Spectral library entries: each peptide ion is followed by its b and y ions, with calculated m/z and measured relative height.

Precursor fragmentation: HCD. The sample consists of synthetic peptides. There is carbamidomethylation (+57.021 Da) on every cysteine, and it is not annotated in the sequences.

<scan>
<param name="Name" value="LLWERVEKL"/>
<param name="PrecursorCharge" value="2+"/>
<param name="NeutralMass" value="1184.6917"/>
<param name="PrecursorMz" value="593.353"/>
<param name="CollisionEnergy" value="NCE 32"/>
<masses>132.10 227.18 260.20 480.27 527.81 536.81 644.41 698.40 773.45 926.51 959.53 1054.60 1072.61</masses>
<heights>8 16 11 25 5 27 7 5 18 22 100 6 20</heights>
<label>"y1" "b2" "y2" "y7²⁺" "b8²⁺" "y8²⁺" "y5" "b5" "y6" "b7" "y7" "b8" "y8"</label>
</scan>

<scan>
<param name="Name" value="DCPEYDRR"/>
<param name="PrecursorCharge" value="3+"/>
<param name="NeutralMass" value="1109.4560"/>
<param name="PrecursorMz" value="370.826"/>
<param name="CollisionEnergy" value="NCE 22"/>
<masses>166.11 175.12 223.63 276.06 305.16 331.22 369.68 418.21 446.25 498.22 609.31</masses>
<heights>2 1 1 8 3 4 4 100 1 1 1</heights>
<label>"y2²⁺" "y1" "y3²⁺" "b2" "y4²⁺" "y2" "y5²⁺" "y6²⁺" "y3" "y7²⁺" "y4"</label>
</scan>

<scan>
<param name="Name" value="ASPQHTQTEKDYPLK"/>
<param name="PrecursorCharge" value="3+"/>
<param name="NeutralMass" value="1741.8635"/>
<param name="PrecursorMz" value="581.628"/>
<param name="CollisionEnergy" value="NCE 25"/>
<masses>147.11 159.08 357.25 520.31 561.30 635.34 680.35 744.38 750.35 792.90</masses>
<heights>21 50 8 19 23 6 33 11 6 100</heights>
<label>"y1" "b2" "y3" "y4" "y9²⁺" "y5" "y11²⁺" "y12²⁺" "b7" "y13²⁺"</label>
</scan>

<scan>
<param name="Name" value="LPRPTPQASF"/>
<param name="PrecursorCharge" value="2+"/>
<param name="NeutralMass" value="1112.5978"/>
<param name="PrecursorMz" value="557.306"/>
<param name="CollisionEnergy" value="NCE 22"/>
<masses>166.09 211.14 253.12 324.16 367.25 395.73 431.25 474.77 500.76 549.27 565.35 747.37 790.46 861.49 903.47 948.53 1000.52</masses>
<heights>33 1 74 15 12 32 77 100 9 26 33 9 46 75 2 22 2</heights>
<label>"y1" "b2" "y2" "y3" "b3" "b7²⁺" "b8²⁺" "b9²⁺" "y9²⁺" "y5" "b5" "y7" "b7" "b8" "y8" "b9" "y9"</label>
</scan>

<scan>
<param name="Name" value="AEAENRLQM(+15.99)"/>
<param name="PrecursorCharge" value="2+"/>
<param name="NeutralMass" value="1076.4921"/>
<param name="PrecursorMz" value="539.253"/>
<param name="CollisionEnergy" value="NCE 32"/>
<masses>166.05 201.09 272.12 294.11 336.16 339.17 401.17 403.69 407.20 439.21 456.73 503.73 515.21 563.30 671.31 677.34 784.39 806.38 877.42 912.45 1006.46</masses>
<heights>42 100 15 9 1 1 2 1 3 3 1 1 1 7 16 37 11 30 75 17 2</heights>
<label>"y1" "b2" "b3" "y2" "b6²⁺" "y5²⁺" "b4" "y6²⁺" "y3" "y7²⁺" "b8²⁺" "y8²⁺" "b5" "y4" "b6" "y5" "b7" "y6" "y7" "b8" "y8"</label>
</scan>

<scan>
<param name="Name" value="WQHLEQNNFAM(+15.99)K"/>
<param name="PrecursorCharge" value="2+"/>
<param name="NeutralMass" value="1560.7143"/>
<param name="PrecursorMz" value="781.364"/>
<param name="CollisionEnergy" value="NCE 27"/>
<masses>147.11 294.15 315.15 365.19 452.20 512.25 525.74 565.29 599.28 624.30 626.30 634.79 688.32 694.33 708.31 740.34 822.39 868.40 936.43 997.44 1050.48 1110.52 1197.54 1247.58 1268.58 1415.62</masses>
<heights>5 11 15 10 28 4 1 13 2 100 5 3 6 8 2 10 4 9 3 24 2 18 6 26 7 2</heights>
<label>"y1" "y2" "b2" "y3" "b3" "y4" "b8²⁺" "b4" "b9²⁺" "y10²⁺" "y5" "b10²⁺" "y11²⁺" "b5" "b11²⁺" "y6" "b6" "y7" "b7" "y8" "b8" "y9" "b9" "y10" "b10" "b11"</label>
</scan>

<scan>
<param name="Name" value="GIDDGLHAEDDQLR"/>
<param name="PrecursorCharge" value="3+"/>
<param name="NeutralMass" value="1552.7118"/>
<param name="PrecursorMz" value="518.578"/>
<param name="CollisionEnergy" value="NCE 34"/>
<masses>171.11 175.12 286.14 288.20 401.17 416.26 492.23 531.29 548.77 577.28 634.80 646.32 692.31 775.36 846.40 983.45</masses>
<heights>35 32 6 2 3 21 97 19 7 38 25 14 100 32 66 24</heights>
<label>"b2" "y1" "b3" "y2" "b4" "y3" "y8²⁺" "y4" "y9²⁺" "y10²⁺" "y11²⁺" "y5" "y12²⁺" "y6" "y7" "y8"</label>
</scan>

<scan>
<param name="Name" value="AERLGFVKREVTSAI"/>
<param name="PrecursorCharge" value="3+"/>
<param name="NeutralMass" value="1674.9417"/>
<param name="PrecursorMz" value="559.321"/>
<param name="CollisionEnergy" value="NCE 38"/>
<masses>132.10 201.09 203.14 290.17 357.19 470.27 527.29 529.32 593.84 643.37 674.36 693.90 737.41 772.93 773.43 901.53 903.53</masses>
<heights>100 6 30 2 13 4 12 12 26 16 28 13 60 52 50 3 2</heights>
<label>"y1" "b2" "y2" "y3" "b3" "b4" "b5" "b9²⁺" "b10²⁺" "b11²⁺" "b6" "b12²⁺" "b13²⁺" "b14²⁺" "b7" "b8" "y8"</label>
</scan>

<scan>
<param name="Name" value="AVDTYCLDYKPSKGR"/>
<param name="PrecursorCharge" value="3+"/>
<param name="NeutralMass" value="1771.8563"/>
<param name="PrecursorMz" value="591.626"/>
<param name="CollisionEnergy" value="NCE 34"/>
<masses>171.11 175.12 232.14 272.66 286.14 360.24 387.19 418.24 447.27 475.76 532.30 544.32 612.31 672.42 693.85 744.37 801.88 835.48 851.42 950.51 1063.59 1223.62 1386.68</masses>
<heights>41 16 9 5 10 4 4 7 5 6 9 100 38 25 28 25 64 45 4 42 24 17 2</heights>
<label>"b2" "y1" "y2" "y5²⁺" "b3" "y3" "b4" "y7²⁺" "y4" "y8²⁺" "y9²⁺" "y5" "y10²⁺" "y6" "y11²⁺" "y12²⁺" "y13²⁺" "y7" "y14²⁺" "y8" "y9" "y10" "y11"</label>
</scan>

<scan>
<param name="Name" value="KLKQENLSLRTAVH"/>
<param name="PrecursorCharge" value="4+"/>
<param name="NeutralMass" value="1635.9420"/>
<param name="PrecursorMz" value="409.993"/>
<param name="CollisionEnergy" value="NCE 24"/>
<masses>156.08 195.12 242.19 249.67 255.15 299.52 314.19 326.18 348.71 371.22 392.23 423.23 427.23 427.76 448.77 461.61 465.93 471.27 494.63 503.62 505.79 570.31 627.38 634.34 691.91 696.42 698.39 741.44 783.45</masses>
<heights>53 1 9 1 3 2 4 3 8 4 57 2 3 2 45 10 43 1 10 100 25 11 2 15 11 1 2 2 2</heights>
<label>"y1" "y5³⁺" "b2" "b4²⁺" "y2" "y8³⁺" "b5²⁺" "y3" "y6²⁺" "b6²⁺" "y7²⁺" "y11³⁺" "y4" "b7²⁺" "y8²⁺" "b12³⁺" "y12³⁺" "b8²⁺" "b13³⁺" "y13³⁺" "y9²⁺" "y10²⁺" "b5" "y11²⁺" "b12²⁺" "y6" "y12²⁺" "b13²⁺" "y7"</label>
</scan>

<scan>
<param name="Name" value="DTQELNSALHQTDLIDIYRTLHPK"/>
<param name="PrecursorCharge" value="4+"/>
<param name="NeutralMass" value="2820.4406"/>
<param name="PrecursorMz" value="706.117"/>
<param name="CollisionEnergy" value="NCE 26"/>
<masses>147.11 217.08 244.17 345.14 474.18 514.31 617.34 655.03 678.71 684.90 707.72 745.73 783.43 792.94 826.44 856.97 869.13 892.45 925.50 982.04 1118.10</masses>
<heights>7 16 14 3 11 9 8 4 11 3 30 64 98 3 100 7 43 3 9 4 3</heights>
<label>"y1" "b2" "y2" "b3" "b4" "y8²⁺" "y15³⁺" "y16³⁺" "y17³⁺" "y11²⁺" "y18³⁺" "y19³⁺" "y20³⁺" "y13²⁺" "y21³⁺" "y14²⁺" "y22³⁺" "b23³⁺" "y15²⁺" "y16²⁺" "y19²⁺"</label>
</scan>